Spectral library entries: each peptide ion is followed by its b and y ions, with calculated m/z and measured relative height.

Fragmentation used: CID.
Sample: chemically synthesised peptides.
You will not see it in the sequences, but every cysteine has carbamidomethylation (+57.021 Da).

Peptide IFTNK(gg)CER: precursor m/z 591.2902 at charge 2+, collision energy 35
x 175.1190 RelativeIntensity 4 assignment y1
x 261.1598 RelativeIntensity 22 assignment b2
x 304.1616 RelativeIntensity 6 assignment y2
x 353.6687 RelativeIntensity 1 assignment y4++
x 362.2074 RelativeIntensity 8 assignment b3
x 410.6902 RelativeIntensity 6 assignment y5++
x 461.2140 RelativeIntensity 100 assignment y6++
x 464.1922 RelativeIntensity 28 assignment y3
x 476.2504 RelativeIntensity 3 assignment b4
x 504.2344 RelativeIntensity 1 assignment b7++
x 534.7482 RelativeIntensity 98 assignment y7++
x 706.3301 RelativeIntensity 20 assignment y4
x 718.3882 RelativeIntensity 10 assignment b5
x 820.3730 RelativeIntensity 30 assignment y5
x 878.4189 RelativeIntensity 5 assignment b6
x 921.4207 RelativeIntensity 94 assignment y6
x 1007.4615 RelativeIntensity 9 assignment b7
x 1068.4891 RelativeIntensity 3 assignment y7

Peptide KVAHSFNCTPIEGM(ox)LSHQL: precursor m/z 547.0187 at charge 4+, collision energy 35
x 260.1605 RelativeIntensity 2 assignment y2
x 299.2078 RelativeIntensity 5 assignment b3
x 349.1676 RelativeIntensity 5 assignment b9+++
x 372.6891 RelativeIntensity 12 assignment y6++
x 381.5186 RelativeIntensity 8 assignment b10+++
x 392.7086 RelativeIntensity 8 assignment b7++
x 397.2194 RelativeIntensity 29 assignment y3
x 401.1998 RelativeIntensity 24 assignment y7++
x 419.2133 RelativeIntensity 12 assignment b11+++
x 462.2274 RelativeIntensity 20 assignment b12+++
x 465.7211 RelativeIntensity 20 assignment y8++
x 472.7240 RelativeIntensity 10 assignment b8++
x 481.2346 RelativeIntensity 25 assignment b13+++
x 484.2514 RelativeIntensity 51 assignment y4
x 522.2631 RelativeIntensity 8 assignment y9++
x 523.2987 RelativeIntensity 46 assignment b5
x 530.2464 RelativeIntensity 41 assignment b14+++
x 567.9411 RelativeIntensity 37 assignment b15+++
x 570.7896 RelativeIntensity 14 assignment y10++
x 571.7742 RelativeIntensity 27 assignment b10++
x 597.3355 RelativeIntensity 98 assignment y5
x 628.3162 RelativeIntensity 61 assignment b11++
x 629.6223 RelativeIntensity 12 assignment y16+++
x 642.6381 RelativeIntensity 15 assignment b17+++
x 653.3013 RelativeIntensity 8 assignment y17+++
x 670.3671 RelativeIntensity 3 assignment b6
x 685.3243 RelativeIntensity 100 assignment b18+++
x 686.3242 RelativeIntensity 34 assignment y18+++
x 692.8375 RelativeIntensity 58 assignment b12++
x 701.3287 RelativeIntensity 3 assignment y12++
x 721.3483 RelativeIntensity 51 assignment b13++
x 744.3709 RelativeIntensity 7 assignment y6
x 784.4100 RelativeIntensity 7 assignment b7
x 794.8660 RelativeIntensity 81 assignment b14++
x 801.3923 RelativeIntensity 17 assignment y7
x 851.4080 RelativeIntensity 5 assignment b15++
x 930.4349 RelativeIntensity 12 assignment y8

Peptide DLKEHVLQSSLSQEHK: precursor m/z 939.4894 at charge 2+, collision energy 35
x 284.1717 RelativeIntensity 4 assignment y2
x 357.2133 RelativeIntensity 2 assignment b3
x 413.2143 RelativeIntensity 3 assignment y3
x 482.2665 RelativeIntensity 2 assignment b8++
x 486.2558 RelativeIntensity 11 assignment b4
x 522.2595 RelativeIntensity 2 assignment y9++
x 541.2729 RelativeIntensity 4 assignment y4
x 569.2986 RelativeIntensity 2 assignment b10++
x 623.3148 RelativeIntensity 11 assignment b5
x 628.3049 RelativeIntensity 16 assignment y5
x 696.8651 RelativeIntensity 6 assignment y12++
x 722.3832 RelativeIntensity 31 assignment b6
x 733.3859 RelativeIntensity 1 assignment b13++
x 741.3890 RelativeIntensity 6 assignment y6
x 761.3864 RelativeIntensity 15 assignment y13++
x 797.9072 RelativeIntensity 4 assignment b14++
x 825.4339 RelativeIntensity 30 assignment y14++
x 828.4210 RelativeIntensity 19 assignment y7
x 835.4672 RelativeIntensity 22 assignment b7
x 866.4366 RelativeIntensity 64 assignment b15++
x 881.9760 RelativeIntensity 100 assignment y15++
x 915.4531 RelativeIntensity 42 assignment y8
x 963.5258 RelativeIntensity 20 assignment b8
x 1043.5116 RelativeIntensity 18 assignment y9
x 1050.5579 RelativeIntensity 11 assignment b9
x 1137.5898 RelativeIntensity 4 assignment b10
x 1156.5957 RelativeIntensity 61 assignment y10
x 1250.6740 RelativeIntensity 13 assignment b11
x 1255.6641 RelativeIntensity 26 assignment y11
x 1337.7059 RelativeIntensity 6 assignment b12
x 1392.7230 RelativeIntensity 29 assignment y12
x 1465.7645 RelativeIntensity 7 assignment b13
x 1521.7656 RelativeIntensity 10 assignment y13
x 1594.8071 RelativeIntensity 18 assignment b14

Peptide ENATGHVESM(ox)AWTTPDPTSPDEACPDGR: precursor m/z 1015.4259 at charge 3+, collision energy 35
x 315.1299 RelativeIntensity 1 assignment b3
x 444.2201 RelativeIntensity 10 assignment y4
x 463.2041 RelativeIntensity 2 assignment b9++
x 508.7087 RelativeIntensity 1 assignment y9++
x 552.2247 RelativeIntensity 4 assignment y10++
x 572.2404 RelativeIntensity 5 assignment b11++
x 602.7486 RelativeIntensity 18 assignment y11++
x 604.2508 RelativeIntensity 13 assignment y5
x 610.2579 RelativeIntensity 6 assignment b6
x 651.2750 RelativeIntensity 21 assignment y12++
x 665.2800 RelativeIntensity 15 assignment b12++
x 675.2879 RelativeIntensity 10 assignment y6
x 709.3264 RelativeIntensity 4 assignment b7
x 715.8039 RelativeIntensity 5 assignment b13++
x 757.3148 RelativeIntensity 100 assignment y14++
x 766.3278 RelativeIntensity 12 assignment b14++
x 804.3305 RelativeIntensity 14 assignment y7
x 807.8387 RelativeIntensity 19 assignment y15++
x 814.8541 RelativeIntensity 10 assignment b15++
x 838.3690 RelativeIntensity 5 assignment b8
x 858.3625 RelativeIntensity 17 assignment y16++
x 872.3676 RelativeIntensity 13 assignment b16++
x 919.3574 RelativeIntensity 11 assignment y8
x 920.8940 RelativeIntensity 11 assignment b17++
x 925.4010 RelativeIntensity 5 assignment b9
x 951.4022 RelativeIntensity 42 assignment y17++
x 971.4178 RelativeIntensity 42 assignment b18++
x 986.9207 RelativeIntensity 15 assignment y18++
x 1060.4384 RelativeIntensity 7 assignment y19++
x 1072.4364 RelativeIntensity 2 assignment b10
x 1103.4423 RelativeIntensity 18 assignment y10
x 1103.9545 RelativeIntensity 7 assignment y20++
x 1143.4735 RelativeIntensity 10 assignment b11
x 1168.4757 RelativeIntensity 4 assignment y21++
x 1185.4950 RelativeIntensity 10 assignment b22++
x 1218.0099 RelativeIntensity 2 assignment y22++
x 1221.0135 RelativeIntensity 14 assignment b23++
x 1286.5394 RelativeIntensity 5 assignment y23++
x 1301.5426 RelativeIntensity 36 assignment y12
x 1329.5529 RelativeIntensity 12 assignment b12
x 1349.5552 RelativeIntensity 5 assignment b25++
x 1365.5740 RelativeIntensity 1 assignment y25++
x 1407.0687 RelativeIntensity 2 assignment b26++
x 1416.5696 RelativeIntensity 5 assignment y13
x 1430.6005 RelativeIntensity 7 assignment b13
x 1513.6223 RelativeIntensity 45 assignment y14
x 1531.6482 RelativeIntensity 19 assignment b14
x 1614.6700 RelativeIntensity 5 assignment y15
x 1715.7178 RelativeIntensity 4 assignment y16
x 1743.7279 RelativeIntensity 11 assignment b16